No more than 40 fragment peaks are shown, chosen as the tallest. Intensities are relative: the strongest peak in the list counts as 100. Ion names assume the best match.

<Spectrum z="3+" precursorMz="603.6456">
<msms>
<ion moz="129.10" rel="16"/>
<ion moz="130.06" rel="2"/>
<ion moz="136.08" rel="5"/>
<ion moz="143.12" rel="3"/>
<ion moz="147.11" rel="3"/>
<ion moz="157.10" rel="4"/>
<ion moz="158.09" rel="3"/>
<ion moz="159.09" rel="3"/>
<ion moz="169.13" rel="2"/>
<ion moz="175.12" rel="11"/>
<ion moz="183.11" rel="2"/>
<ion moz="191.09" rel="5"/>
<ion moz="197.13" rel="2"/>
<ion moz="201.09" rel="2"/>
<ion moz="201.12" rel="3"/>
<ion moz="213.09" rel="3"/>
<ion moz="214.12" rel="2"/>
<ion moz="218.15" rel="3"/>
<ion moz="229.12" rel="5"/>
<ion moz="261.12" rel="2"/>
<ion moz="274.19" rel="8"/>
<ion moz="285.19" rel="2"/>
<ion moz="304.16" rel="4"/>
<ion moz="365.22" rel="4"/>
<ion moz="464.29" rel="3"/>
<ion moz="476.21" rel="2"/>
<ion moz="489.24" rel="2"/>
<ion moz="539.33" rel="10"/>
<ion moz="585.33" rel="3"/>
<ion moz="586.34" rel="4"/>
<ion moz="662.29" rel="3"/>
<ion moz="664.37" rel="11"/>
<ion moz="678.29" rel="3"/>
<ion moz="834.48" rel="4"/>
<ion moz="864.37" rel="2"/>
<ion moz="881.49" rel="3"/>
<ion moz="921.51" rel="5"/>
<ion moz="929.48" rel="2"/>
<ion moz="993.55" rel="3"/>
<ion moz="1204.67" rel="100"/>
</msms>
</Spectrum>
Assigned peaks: 129.10 -> a2, 664.37 -> y6, 921.51 -> y9, 157.10 -> b2, 365.22 -> y3, 834.48 -> y8, 201.12 -> y2-NH3, 147.11 -> y1, 218.15 -> y2, 464.29 -> y4, 183.11 -> y3++, 214.12 -> b3
Top hit: GVGVAGSGTMASGIAEVFAK, 0.90
Calculated mass: 1807.9138 Da
Mass error: +0.6 ppm
Intensity explained: 23%
Bond coverage: 9 of 19
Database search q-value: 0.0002
Source protein: 3-hydroxybutyryl-CoA dehydrogenase (mmgB1, A0ABY3YV66)
Neutral mass: 1807.915 Da

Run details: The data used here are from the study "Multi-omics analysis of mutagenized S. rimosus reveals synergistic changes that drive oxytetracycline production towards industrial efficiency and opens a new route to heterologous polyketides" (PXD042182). Biological source: Streptomyces rimosus subsp. rimosus. The digesting enzyme was trypsin. Spectrometer: Q Exactive HF. Fragment peaks have been charge-reduced to 1+ wherever their charge could be determined.